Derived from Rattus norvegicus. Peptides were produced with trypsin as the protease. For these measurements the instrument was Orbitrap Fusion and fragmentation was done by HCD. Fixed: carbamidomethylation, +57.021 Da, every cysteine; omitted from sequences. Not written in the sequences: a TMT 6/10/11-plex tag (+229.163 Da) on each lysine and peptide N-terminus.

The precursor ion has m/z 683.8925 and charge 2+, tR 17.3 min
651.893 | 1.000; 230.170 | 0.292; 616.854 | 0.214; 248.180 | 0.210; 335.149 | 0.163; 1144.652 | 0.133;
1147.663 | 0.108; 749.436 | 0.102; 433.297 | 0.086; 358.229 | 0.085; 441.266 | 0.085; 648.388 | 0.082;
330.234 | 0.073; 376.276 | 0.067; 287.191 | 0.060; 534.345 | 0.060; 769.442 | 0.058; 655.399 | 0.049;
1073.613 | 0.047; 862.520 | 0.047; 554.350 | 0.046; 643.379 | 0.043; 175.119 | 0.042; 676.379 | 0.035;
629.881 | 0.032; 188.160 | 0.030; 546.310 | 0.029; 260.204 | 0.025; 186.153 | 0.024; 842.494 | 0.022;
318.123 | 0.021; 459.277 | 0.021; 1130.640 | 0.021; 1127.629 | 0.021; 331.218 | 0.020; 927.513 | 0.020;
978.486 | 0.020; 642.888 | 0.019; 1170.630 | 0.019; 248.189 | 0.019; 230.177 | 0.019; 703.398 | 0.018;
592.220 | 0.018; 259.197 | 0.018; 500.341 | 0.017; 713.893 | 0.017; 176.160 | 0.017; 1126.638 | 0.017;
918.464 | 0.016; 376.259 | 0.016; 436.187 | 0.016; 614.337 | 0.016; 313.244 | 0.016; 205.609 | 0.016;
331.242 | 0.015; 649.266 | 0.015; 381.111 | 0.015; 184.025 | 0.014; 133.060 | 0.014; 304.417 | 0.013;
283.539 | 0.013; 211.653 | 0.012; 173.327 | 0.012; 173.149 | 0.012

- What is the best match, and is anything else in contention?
  GAM(ox)LTNTGK, probability 99%

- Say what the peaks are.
  tag ion at 230.170, a1 at 259.197, b1 at 287.191, a2 at 330.234, b2 at 358.229, y1 at 376.276, y2 at 433.297, b3-64 at 441.266, y3 at 534.345, b4-64 at 554.350, y4 at 648.388, parent-64^2+ at 651.893, b5-64 at 655.399, y5 at 749.436, b6-64 at 769.442, y6 at 862.520, b8-64 at 927.513

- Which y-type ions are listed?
  y1, y2, y3, y4, y5 and y6.

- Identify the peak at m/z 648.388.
  m/z 648.388 is y4: the last 4 residues (NTGK), charge 1+.

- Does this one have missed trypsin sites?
  No site was missed.

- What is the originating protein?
  RB binding protein 6, ubiquitin ligase (Rbbp6, A0ABK0LEQ4), residues 210 to 218.